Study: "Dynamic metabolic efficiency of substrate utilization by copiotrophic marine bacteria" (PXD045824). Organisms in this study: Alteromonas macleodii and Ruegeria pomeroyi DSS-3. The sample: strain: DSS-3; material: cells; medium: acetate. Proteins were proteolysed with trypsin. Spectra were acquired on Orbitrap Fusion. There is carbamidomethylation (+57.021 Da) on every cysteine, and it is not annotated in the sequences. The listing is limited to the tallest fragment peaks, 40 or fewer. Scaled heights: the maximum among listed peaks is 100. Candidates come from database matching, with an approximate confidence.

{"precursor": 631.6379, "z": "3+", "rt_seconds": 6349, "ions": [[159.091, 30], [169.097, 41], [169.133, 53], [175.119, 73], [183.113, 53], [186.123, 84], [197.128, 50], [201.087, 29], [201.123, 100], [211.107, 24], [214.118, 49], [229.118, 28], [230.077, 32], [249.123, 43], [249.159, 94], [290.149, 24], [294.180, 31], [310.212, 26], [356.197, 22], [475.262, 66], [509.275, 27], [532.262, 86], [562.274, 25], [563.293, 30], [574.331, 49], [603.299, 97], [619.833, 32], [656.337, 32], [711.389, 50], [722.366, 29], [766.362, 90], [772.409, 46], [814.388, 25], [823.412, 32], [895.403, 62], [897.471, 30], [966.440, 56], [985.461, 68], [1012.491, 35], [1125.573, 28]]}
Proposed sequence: NVIQACAGLAEYAGNWR
Match probability: 99%
Modifications: only the fixed ones
Formula: C82H125N25O25S
Monoisotopic mass: 1891.8999 Da
Error: -4.2 ppm
Bonds covered: 8 of 16
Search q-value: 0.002
Protein match: Bacterial extracellular solute-binding protein, family 7 (SPO3665, Q5LM98)
Neutral mass: 1891.892 Da
Residues the ladder does not order: N1-V2, I3-G8, G14-W16
Assignments: {"175.119": "y1", "532.262": "y4", "603.299": "y5", "766.362": "y6", "895.403": "y7", "966.440": "y8", "214.118": "b2", "814.388": "b8", "509.275": "b5-NH3", "186.123": "a2", "159.091": "Imm-W"}